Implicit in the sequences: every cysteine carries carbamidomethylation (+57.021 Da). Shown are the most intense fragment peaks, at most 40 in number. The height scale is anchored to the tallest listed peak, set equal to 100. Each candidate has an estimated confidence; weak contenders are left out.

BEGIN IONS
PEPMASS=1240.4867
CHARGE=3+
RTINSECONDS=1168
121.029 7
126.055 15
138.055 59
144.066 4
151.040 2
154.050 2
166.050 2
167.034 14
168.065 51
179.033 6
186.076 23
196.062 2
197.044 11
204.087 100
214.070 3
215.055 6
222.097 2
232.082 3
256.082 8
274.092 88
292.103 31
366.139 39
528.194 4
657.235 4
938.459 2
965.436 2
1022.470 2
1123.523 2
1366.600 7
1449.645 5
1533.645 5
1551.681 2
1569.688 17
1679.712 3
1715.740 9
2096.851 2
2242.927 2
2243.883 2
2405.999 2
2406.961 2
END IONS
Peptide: N[Glycan:HexNAc4Hex5Fuc1NeuAc2]ETGPYQCEIR via the M+2 peak (0.90)
PTMs: an N-glycan of composition HexNAc4Hex5Fuc1NeuAc2 on N1
Molecular formula: C146H233N23O86S
Explained intensity: 81%
Backbone bonds with an ion: 3 of 10
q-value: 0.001
Precursor neutral mass: 3718.438 Da (M+2 peak)
Order taken from the database: N1-E2, P5-R11
Marked peaks: y7 at 965.436, y8 at 1022.470, y9 at 1123.523, HexNAc fragment oxonium at 138.055, HexNAc fragment oxonium at 144.066, HexNAc-2H2O oxonium at 168.065, HexNAc-H2O oxonium at 186.076, HexNAc oxonium at 204.087, NeuAc-H2O oxonium at 274.092, NeuAc oxonium at 292.103, HexHexNAc oxonium at 366.139, Hex2HexNAc oxonium at 528.194, HexHexNAcNeuAc oxonium at 657.235, Y0 at 1366.600, Y1 at 1569.688, Y1+Fuc at 1715.740, Y4 at 2096.851

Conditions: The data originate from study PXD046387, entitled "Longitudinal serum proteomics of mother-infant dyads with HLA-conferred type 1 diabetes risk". The origin of the sample is Homo sapiens. Sample details: material: serum; clinical group: HLA-conferred type 1 diabetes risk; time: time of delivery. Enzyme used for proteolysis: trypsin. Acquired on Q Exactive HF with HCD.